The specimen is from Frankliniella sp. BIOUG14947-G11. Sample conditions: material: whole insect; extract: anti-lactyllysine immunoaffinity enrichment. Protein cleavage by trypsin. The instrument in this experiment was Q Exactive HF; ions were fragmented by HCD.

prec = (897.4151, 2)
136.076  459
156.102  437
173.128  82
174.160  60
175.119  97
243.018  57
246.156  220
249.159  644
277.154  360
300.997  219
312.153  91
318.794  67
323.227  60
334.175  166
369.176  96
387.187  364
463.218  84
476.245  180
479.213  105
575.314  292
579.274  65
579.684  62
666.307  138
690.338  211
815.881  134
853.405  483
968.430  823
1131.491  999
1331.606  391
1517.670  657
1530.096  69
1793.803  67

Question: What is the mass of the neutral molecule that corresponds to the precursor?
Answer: That works out to 1792.816 Da: (m/z − 1.00728) × 2.

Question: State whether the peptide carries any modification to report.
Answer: Yes, this peptide has lactylation on K5.

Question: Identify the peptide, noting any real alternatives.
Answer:
1. YLGEK(lac)YDYDVTEAR (high, 90%)

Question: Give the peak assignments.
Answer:
| m/z | ion |
|---|---|
| 136.076 | immonium Y |
| 175.119 | y1 |
| 246.156 | y2 |
| 249.159 | a2 |
| 277.154 | b2 |
| 334.175 | b3 |
| 369.176 | GEK(lac)-H2O internal |
| 387.187 | GEK(lac) internal |
| 463.218 | b4 |
| 476.245 | y4 |
| 479.213 | K(lac)YD internal |
| 575.314 | y5 |
| 666.307 | y10^2+ |
| 690.338 | y6 |
| 815.881 | y13^2+ |
| 853.405 | y7 |
| 968.430 | y8 |
| 1131.491 | y9 |
| 1331.606 | y10 |
| 1517.670 | y12 |

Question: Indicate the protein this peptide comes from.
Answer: Translation elongation factor 2 (LOC113213389, A0A6J1T4J1, Frankliniella occidentalis), residues 620 to 633.